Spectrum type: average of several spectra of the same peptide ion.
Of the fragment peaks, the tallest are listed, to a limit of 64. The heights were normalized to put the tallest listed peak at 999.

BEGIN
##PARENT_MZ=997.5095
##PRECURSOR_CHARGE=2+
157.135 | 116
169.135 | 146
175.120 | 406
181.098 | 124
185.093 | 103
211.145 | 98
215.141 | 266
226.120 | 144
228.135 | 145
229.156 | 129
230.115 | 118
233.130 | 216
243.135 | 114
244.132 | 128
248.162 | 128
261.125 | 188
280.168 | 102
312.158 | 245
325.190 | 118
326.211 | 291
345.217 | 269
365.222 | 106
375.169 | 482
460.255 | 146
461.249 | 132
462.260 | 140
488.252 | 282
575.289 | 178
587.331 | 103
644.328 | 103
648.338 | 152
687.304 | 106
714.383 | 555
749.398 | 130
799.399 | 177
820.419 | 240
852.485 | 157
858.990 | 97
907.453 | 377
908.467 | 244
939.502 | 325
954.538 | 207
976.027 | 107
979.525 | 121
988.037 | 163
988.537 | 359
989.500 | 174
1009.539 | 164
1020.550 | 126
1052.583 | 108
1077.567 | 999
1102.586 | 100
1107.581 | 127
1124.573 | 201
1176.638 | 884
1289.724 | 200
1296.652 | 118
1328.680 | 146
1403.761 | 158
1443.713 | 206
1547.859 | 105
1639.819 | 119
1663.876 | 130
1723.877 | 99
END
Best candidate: EISPYS[Formyl]IVGLSATWDVTK
Estimated confidence: fairly high
Competing matches: EIS[Formyl]PYSIVGLSATWDVTK, very low
The site of the modification is ambiguous.
Chemical formula: C91H140N20O30
Calculated monoisotopic mass: 1993.0044 Da
Explained intensity: 36%
Bond coverage: 11 of 17
Taxon: Escherichia coli
Order not fixed by the main ion series: E1-I2, S3-S6, D15-V16, T17-K18
What each peak is (best match): a2 (215.141) | b2 (243.135) | y2 (248.162) | b3-H2O (312.158) | int(ISPY) (461.249) | y4 (462.260) | y5 (648.338) | b6-H2O (687.304) | y6 (749.398) | y7 (820.419) | y8 (907.453) | y8 iso1 (908.467) | y9 (1020.550) | y10 (1077.567) | y11 (1176.638) | y12 (1289.724) | b13-H2O (1328.680)

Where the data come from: The sample was obtained from Escherichia coli. The experiment used HCD for fragmentation.